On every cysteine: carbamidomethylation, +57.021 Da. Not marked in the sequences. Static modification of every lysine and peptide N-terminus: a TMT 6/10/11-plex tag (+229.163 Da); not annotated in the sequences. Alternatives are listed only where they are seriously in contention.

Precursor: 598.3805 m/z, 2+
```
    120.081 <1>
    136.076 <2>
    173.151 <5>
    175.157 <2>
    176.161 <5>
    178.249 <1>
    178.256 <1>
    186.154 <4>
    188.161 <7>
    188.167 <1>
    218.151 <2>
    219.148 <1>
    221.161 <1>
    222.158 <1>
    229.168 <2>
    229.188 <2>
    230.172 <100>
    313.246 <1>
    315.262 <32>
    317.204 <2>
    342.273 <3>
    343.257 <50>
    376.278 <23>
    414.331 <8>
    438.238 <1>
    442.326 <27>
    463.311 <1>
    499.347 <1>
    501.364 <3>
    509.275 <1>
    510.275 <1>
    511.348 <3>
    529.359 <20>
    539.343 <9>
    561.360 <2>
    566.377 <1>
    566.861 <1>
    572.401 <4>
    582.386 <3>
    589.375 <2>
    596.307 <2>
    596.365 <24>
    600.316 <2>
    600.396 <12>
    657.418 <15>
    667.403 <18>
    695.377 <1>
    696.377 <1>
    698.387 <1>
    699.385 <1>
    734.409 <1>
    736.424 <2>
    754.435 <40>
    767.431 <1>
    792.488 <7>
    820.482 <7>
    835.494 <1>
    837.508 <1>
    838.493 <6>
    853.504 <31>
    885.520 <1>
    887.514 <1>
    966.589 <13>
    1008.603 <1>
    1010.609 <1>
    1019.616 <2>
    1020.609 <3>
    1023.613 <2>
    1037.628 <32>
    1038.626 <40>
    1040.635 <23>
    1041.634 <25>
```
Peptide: LVSAGYK
Estimated confidence: almost certain
Other contenders: none
Formula: C50[13C]8H96N10[15N]2O14 | Calculated mass: 1194.7378 Da | Precursor mass error: +7.2 ppm | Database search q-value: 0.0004 | From protein: DNA mismatch repair protein MutS (mutS, Q24X61) | Location: 87-93 | Protein's organism: Desulfitobacterium hafniense | Observed mass: 1194.746 Da
Fragment ions:
cleaved tag	230.172
b1	343.257
y5	754.435
a1	315.262
y6	853.504
b2	442.326
y3	596.365
y1	376.278
b3	529.359
y4	667.403
b5	657.418
b4	600.396
y2	539.343
a2	414.331
a6	792.488
b6	820.482
a4	572.401
b3-H2O	511.348
b4-H2O	582.386
a3	501.364
y5-H2O	736.424
immonium Y	136.076
parent-H2O++	589.375
y6-H2O	835.494

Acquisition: Sample: Desulfitobacterium hafniense DCB-2. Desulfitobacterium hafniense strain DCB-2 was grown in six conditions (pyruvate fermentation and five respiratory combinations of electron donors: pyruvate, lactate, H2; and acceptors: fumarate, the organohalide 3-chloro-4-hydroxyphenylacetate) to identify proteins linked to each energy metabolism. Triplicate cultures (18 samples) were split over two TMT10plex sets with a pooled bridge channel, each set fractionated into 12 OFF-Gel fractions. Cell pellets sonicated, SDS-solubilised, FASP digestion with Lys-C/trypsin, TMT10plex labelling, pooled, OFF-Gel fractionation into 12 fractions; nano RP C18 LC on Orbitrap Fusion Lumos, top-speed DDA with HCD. Sample details: strain: DCB-2; material: cells; extract: OFF-Gel peptide fraction; fraction: 12. Peptides were produced with trypsin as the protease. Which instrument and fragmentation? Orbitrap Fusion Lumos and HCD.